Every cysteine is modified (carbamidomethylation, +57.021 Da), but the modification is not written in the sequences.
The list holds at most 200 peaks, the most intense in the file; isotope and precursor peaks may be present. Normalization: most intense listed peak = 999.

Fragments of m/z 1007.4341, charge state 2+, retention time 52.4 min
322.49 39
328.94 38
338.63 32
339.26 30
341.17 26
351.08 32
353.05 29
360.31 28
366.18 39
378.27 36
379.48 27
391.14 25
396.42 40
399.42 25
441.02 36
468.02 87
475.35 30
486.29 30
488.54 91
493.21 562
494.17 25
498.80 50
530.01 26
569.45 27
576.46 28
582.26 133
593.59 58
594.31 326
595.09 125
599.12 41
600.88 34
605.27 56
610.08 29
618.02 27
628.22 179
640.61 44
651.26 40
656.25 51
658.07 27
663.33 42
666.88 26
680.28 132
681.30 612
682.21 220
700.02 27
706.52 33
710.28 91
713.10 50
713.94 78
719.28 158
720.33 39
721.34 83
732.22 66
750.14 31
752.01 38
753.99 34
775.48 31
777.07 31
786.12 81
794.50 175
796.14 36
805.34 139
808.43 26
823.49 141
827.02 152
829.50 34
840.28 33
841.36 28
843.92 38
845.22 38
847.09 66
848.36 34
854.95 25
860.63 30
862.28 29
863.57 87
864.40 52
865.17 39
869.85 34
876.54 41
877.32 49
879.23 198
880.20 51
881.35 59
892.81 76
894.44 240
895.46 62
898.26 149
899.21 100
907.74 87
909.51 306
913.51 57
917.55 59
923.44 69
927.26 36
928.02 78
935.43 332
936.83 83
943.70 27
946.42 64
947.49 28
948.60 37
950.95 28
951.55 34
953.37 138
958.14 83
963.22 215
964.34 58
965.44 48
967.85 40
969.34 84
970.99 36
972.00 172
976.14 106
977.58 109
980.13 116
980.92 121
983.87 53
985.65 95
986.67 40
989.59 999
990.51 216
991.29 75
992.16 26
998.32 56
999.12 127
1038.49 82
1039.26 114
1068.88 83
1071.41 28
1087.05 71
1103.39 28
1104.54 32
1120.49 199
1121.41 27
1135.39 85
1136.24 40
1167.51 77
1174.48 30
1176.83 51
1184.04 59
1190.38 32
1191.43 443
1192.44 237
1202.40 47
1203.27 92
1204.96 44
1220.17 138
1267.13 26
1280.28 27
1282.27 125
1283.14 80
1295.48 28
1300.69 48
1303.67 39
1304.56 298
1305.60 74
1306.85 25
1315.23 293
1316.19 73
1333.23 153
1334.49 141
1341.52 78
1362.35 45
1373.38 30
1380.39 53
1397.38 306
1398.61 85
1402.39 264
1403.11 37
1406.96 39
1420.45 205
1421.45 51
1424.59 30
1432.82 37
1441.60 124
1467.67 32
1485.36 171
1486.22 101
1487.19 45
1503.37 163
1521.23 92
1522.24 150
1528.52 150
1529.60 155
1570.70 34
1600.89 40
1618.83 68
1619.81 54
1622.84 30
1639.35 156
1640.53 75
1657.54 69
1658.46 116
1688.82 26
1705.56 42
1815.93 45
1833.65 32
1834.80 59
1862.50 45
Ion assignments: 493.21 is y4, 594.31 is y5 +T, 681.30 is y6 +S, 794.50 is y7 +L, 909.51 is y8 +D, 1038.49 is y9 +E, 1167.51 is y10 +E, 1397.38 is y12 +DD, 1528.52 is y13 +M, 486.29 is b5, 732.22 is b7 +MD, 976.14 is b9 +DE, 1420.45 is b13, 663.33 is y6-H2O, 468.02 is b5-H2O, 599.12 is b6-H2O, 1202.40 is b11-H2O, 1402.39 is b13-H2O, 494.17 is y4+i, 682.21 is y6+i, 1421.45 is b13+i, 1529.60 is y13+i
Interpretation: EAGVEMDDEEDLSTPNEK(+6.02), very strong, 99%
Chemical formula: C74[13C]6H126N20O38S
Monoisotopic mass: 2012.8464 Da
Error: +3.6 ppm
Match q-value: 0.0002
Protein match: Aspartate--tRNA ligase, cytoplasmic (Dars1, Q922B2)
Residues: 357-374
Precursor neutral mass: 2012.854 Da

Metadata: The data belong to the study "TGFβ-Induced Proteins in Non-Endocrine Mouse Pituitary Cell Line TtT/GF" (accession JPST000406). Material from Mus musculus was analysed. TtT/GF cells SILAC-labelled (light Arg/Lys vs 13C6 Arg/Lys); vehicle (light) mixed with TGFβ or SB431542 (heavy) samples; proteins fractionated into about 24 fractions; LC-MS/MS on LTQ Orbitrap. Sample details: strain: TtT/GF; material: cultured cells; silac mix: vehicle (light) and SB431542 TGFβ receptor I inhibitor (heavy); fraction: fraction 16. Digestion protease: trypsin. Which instrument? LTQ Orbitrap. MS2 resolution: low (0.5 m/z tolerance).